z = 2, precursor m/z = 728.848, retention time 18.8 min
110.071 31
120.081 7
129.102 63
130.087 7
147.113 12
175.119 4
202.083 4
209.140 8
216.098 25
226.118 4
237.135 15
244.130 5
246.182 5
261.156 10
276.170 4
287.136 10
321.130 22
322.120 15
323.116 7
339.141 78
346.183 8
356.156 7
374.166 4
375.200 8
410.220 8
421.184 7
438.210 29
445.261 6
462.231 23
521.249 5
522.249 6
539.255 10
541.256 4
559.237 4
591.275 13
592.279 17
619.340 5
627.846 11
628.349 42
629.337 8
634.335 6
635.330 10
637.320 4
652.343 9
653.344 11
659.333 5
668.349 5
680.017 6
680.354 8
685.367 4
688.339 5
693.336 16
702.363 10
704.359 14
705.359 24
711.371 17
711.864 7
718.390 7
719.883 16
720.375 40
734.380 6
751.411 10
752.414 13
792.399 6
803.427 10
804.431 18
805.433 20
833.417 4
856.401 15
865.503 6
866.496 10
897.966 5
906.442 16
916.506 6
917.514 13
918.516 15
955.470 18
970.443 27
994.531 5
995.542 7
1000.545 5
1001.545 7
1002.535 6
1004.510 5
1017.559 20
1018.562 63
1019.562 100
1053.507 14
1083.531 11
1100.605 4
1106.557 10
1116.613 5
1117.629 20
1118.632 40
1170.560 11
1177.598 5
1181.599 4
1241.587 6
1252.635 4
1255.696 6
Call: TNASLNYTM(ox)VGNR
Conf.: strong
Chemical formula: C59H97N19O22S
Backbone bonds with an ion: 8 of 12
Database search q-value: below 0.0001
Protein: TonB-dependent receptor plug (Celly_0153, F0RGG3)
Position in protein: 540-552
Order not shown by the fragments: T1-N2, T8-V10, G11-N12
Peak labels: y1 at 175.119; b2 at 216.098; b3 at 287.136; y3 at 346.183; b4-H2O at 356.156; b4 at 374.166; y6-CH4SO at 629.337; y6 at 693.336; y7-CH4SO at 792.399; y7 at 856.401; y8-CH4SO at 906.442; y8 at 970.443; y9 at 1083.531; y10-CH4SO at 1106.557; y10 at 1170.560; y11-CH4SO at 1177.598; y11 at 1241.587
Probable co-eluting peptide: SNHVTLVLESNNK [z=2] - y1 at 147.113; b2 at 202.083; y2 at 261.156; b3 at 339.141; y3 at 375.200; b4 at 438.210; y4 at 462.231; b5 at 539.255; y5 at 591.275; b6 at 652.343; y6 at 704.359; b7 at 751.411; y7 at 803.427; y8 at 916.506; y9 at 1017.559

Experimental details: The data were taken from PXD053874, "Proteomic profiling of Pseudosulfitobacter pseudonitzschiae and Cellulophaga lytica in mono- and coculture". The study's record names Cellulophaga lytica and Pseudosulfitobacter pseudonitzschiae. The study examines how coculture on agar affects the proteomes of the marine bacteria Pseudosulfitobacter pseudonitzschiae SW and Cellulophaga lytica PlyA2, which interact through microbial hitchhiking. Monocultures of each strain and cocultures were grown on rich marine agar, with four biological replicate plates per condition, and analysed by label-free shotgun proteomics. Sample conditions: material: cells from agar colonies; medium: RMAR agar (1.2% agar). The digestion used trypsin. Mass spectrometer Orbitrap Exploris 480, fragmentation HCD.